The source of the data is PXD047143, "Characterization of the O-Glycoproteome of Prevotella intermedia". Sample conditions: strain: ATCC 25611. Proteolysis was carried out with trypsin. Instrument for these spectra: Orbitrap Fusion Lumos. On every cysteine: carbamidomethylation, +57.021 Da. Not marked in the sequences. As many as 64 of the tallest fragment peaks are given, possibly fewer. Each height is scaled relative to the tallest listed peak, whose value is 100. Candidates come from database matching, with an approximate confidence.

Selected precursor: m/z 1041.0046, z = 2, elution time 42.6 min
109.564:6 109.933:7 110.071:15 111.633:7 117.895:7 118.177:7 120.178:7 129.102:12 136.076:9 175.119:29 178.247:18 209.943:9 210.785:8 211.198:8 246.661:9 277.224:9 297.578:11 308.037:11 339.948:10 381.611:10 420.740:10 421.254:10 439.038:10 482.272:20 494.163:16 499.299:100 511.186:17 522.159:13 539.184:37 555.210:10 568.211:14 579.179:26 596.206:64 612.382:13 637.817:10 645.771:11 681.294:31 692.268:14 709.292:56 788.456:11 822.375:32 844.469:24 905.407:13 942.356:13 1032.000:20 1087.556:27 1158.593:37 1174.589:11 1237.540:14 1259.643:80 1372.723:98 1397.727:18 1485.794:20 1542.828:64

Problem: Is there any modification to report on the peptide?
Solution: Modifications to report: none.

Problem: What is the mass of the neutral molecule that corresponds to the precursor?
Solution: Evaluating 2 × (m/z − 1.00728) gives 2079.995 Da.

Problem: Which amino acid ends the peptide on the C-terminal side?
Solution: Arginine, symbol R.

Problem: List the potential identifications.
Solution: GNDDHGILTANEMTIPLNR
Probability: 99%

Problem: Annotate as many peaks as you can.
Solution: 175.119 = y1, 499.299 = y4, 612.382 = y5, 844.469 = y7, 1087.556 = y9, 1158.593 = y10, 1259.643 = y11, 1372.723 = y12, 1485.794 = y13, 1542.828 = y14, 539.184 = b5, 596.206 = b6, 709.292 = b7, 822.375 = b8, 1237.540 = b12, 482.272 = y4-17, 522.159 = b5-17, 579.179 = b6-17, 692.268 = b7-17, 905.407 = b9-18, 511.186 = a5, 568.211 = a6, 681.294 = a7, 1032.000 = precursor-18(2+), 421.254 = internal HGIL, 110.071 = Imm-H

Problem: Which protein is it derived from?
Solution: Uncharacterized protein (CUB97_11715, A0A2M8M462), residues 28 to 46 (other genes whose proteins hold it: 1).